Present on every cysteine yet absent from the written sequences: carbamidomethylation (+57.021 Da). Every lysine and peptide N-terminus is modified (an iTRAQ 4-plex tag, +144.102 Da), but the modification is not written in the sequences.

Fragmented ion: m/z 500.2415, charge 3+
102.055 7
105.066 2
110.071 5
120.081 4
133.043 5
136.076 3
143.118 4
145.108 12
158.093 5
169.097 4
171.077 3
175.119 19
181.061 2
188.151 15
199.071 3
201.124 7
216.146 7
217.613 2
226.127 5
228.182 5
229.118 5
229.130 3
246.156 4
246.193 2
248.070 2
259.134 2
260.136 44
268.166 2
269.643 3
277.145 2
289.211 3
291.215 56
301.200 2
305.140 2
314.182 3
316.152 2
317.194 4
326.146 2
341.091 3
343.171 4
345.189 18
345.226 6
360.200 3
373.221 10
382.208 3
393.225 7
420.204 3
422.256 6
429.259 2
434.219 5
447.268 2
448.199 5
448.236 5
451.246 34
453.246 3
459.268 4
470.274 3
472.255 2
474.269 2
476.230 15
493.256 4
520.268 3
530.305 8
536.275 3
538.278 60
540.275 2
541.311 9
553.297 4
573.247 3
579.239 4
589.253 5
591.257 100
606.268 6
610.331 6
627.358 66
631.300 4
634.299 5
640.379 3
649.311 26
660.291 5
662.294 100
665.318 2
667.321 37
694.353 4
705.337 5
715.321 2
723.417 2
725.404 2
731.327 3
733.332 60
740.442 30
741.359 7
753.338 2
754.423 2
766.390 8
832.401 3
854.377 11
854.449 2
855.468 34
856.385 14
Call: AEMDAAVESCK
Confidence: 99%
Alternative assignments: none close
PTMs: only the fixed ones
Elemental formula: C55[13C]6H103N15[15N]2O22S2
Theoretical neutral mass: 1497.7047 Da
Matched intensity: 58%
Backbone bonds with an ion: 10 of 10
Protein: Methylmalonate-semialdehyde/malonate-semialdehyde dehydrogenase [acylating], mitochondrial (Aldh6a1, Q9EQ20)
Protein's organism: Mus musculus
Stretches of unproven order: none
Explained peaks: 591.26 is b4, 662.29 is b5, 538.28 is y3, 733.33 is b6, 291.22 is y1, 667.32 is y4, 451.25 is y2, 649.31 is y4-H2O, 345.19 is b2, 476.23 is b3, 188.15 is a1, 145.11 is intact tag, 766.39 is y5, 102.06 is immonium E, 201.12 is int(VE-CO), 216.15 is b1, 634.30 is a5, 448.24 is a3, 705.34 is a6, 133.04 is immonium C(cam), 226.13 is y2++, 434.22 is y2-NH3, 229.12 is int(VE), 317.19 is a2, 573.25 is b4-H2O, 832.40 is b7, 269.64 is y3++, 520.27 is y3-H2O, 316.15 is int(VES), 217.61 is y2-NH3++, 715.32 is b6-H2O, 248.07 is int(SC)

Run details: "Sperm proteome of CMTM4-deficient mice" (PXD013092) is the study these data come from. The sample under study is from Mus musculus. The sample: material: sperm; itraq mix: Cmtm4 knockout and wild type. Proteins were proteolysed with trypsin. Instrument used: Q Exactive.